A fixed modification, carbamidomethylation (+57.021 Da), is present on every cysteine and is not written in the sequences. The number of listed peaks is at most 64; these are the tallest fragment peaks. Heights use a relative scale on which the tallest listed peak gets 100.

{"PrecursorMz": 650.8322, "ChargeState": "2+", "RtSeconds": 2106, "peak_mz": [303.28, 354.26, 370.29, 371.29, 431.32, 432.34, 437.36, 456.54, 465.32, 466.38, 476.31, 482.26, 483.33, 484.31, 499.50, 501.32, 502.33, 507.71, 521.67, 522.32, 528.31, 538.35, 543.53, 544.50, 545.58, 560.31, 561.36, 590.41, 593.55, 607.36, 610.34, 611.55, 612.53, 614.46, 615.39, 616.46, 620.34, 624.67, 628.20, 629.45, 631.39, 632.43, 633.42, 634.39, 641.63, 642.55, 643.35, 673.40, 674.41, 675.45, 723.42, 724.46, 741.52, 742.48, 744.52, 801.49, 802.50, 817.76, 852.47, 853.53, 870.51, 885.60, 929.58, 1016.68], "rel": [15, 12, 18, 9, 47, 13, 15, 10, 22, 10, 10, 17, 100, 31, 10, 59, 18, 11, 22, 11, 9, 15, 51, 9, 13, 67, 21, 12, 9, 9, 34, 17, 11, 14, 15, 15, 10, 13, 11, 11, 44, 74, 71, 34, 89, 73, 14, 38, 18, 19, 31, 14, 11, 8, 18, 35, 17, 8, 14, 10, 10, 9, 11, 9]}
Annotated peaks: {"303.28": "y(2) +QR", "431.32": "y(3) +Q", "560.31": "y(4) +E", "673.40": "y(5) +L", "801.49": "y(6) +Q", "929.58": "y(7) +Q", "465.32": "y(7)++", "628.20": "b(5)", "741.52": "b(6) +L", "870.51": "b(7) +E", "354.26": "b(3)-H2O", "482.26": "b(4)-H2O", "483.33": "b(4)-NH3", "610.34": "b(5)-H2O", "723.42": "b(6)-H2O", "852.47": "b(7)-H2O", "641.63": "precursor-H2O++", "432.34": "y(3) isotope", "484.31": "b(4)-NH3 isotope", "561.36": "y(4) isotope", "674.41": "y(5) isotope", "724.46": "b(6)-H2O isotope", "802.50": "y(6) isotope"}
Rank 1: EELQQLEQQR
ID confidence: 99%
Modified residues: none | Calculated monoisotopic mass: 1299.6419 Da | Intensity explained: 45% | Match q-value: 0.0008 | Species: Homo sapiens | Measured neutral mass: 1299.650 Da

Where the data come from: The sample material stems from Homo sapiens. Cells lysed in 8 M urea, sonicated, reduced with DTT, alkylated with IAA, trypsin digested, C18 desalted. EASY-Spray C18 50 cm nLC1000, 80 min gradient, Orbitrap Velos, CID top 20 DDA. Recorded for this sample: strain: Calu-3; material: lung epithelial cells. The enzyme used for digestion was trypsin. Instrument: LTQ Orbitrap Velos (fragmentation by CID). Fragments were measured at unit resolution, so match them within 0.5 m/z.